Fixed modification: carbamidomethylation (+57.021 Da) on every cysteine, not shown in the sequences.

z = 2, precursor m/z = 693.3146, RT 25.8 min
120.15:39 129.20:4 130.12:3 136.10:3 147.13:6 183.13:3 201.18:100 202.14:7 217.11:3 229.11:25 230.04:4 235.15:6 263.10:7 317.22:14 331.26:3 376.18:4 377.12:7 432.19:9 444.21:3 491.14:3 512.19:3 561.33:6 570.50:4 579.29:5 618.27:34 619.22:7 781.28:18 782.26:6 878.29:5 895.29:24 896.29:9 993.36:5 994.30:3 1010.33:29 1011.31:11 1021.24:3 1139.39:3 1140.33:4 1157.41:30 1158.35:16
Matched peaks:
* 120.15 = imm(F)
* 129.20 = y1-H2O
* 136.10 = imm(Y)
* 147.13 = y1
* 201.18 = a2
* 229.11 = b2
* 317.22 = y3
* 376.18 = b3
* 432.19 = y4
* 491.14 = b4
* 561.33 = y5
* 579.29 = y10++
* 618.27 = y6
* 619.22 = y6 isotope
* 781.28 = y7
* 782.26 = y7 isotope
* 878.29 = y8-NH3
* 895.29 = y8
* 896.29 = y8 isotope
* 993.36 = y9-NH3
* 994.30 = y9-NH3 isotope
* 1010.33 = y9
* 1011.31 = y9 isotope
* 1139.39 = y10-H2O
* 1140.33 = y10-NH3
* 1157.41 = y10
* 1158.35 = y10 isotope
Top hit: DIFDNYGEDGLK, 99%
Intensity explained: 88%; Bond coverage: 9 of 11; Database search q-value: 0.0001; Protein: DnaJ protein homolog 1 (DnaJ-1, Q24133); Taxon: Drosophila melanogaster

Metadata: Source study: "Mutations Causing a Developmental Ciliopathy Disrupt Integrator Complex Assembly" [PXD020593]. Species in the dataset: Drosophila melanogaster and Homo sapiens. The study identifies INTS13 germline variants in families with an oral-facial-digital ciliopathy and tests how they affect Integrator complex assembly. These runs are affinity pull-downs from nuclear extracts of S2 cells expressing tagged wild-type INTS13, the two patient-derived INTS13 variants, or INTS15, compared with control pull-downs, to identify co-purifying Integrator subunits. The protein sample was treated with trypsin for digestion. MS instrument: Orbitrap Fusion. Low-resolution MS/MS; allow 0.5 m/z on fragment masses.